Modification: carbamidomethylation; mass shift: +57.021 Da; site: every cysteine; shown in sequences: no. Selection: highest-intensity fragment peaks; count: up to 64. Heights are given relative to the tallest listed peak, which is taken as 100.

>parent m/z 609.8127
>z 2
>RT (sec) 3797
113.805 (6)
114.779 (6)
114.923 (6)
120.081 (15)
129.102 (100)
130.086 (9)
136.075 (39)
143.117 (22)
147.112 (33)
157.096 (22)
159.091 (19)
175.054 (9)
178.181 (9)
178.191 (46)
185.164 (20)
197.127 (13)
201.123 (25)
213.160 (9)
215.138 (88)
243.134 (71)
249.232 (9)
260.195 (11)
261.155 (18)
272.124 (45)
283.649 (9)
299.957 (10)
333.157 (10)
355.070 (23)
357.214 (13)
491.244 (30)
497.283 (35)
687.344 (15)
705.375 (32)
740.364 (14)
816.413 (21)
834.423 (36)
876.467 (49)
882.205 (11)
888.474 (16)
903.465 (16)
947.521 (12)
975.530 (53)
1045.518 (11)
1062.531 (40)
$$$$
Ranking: {"GVDLETLTENK": "almost certain, 99%"}
Modified residues: none | Chemical formula: C51H87N13O21 | Theoretical neutral mass: 1217.6139 Da | Backbone bonds with an ion: 7 of 10 | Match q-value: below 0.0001
Annotated peaks: 129.102: a2+; 130.086: y1-NH3+; 147.112: y1+; 157.096: b2+; 261.155: y2+; 272.124: b3+; 491.244: y4+; 705.375: y6+; 816.413: y7-H2O+; 834.423: y7+; 1062.531: y9+

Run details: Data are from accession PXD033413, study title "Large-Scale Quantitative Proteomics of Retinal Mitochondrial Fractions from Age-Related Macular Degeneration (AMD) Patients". Taxonomy: Homo sapiens. Recorded for this sample: material: retinal pigment epithelium, organelle-enriched fraction; clinical group: early AMD (Minnesota Grading System stage 2). Protein digestion was performed with trypsin. Mass spectrometer: Orbitrap Fusion Lumos.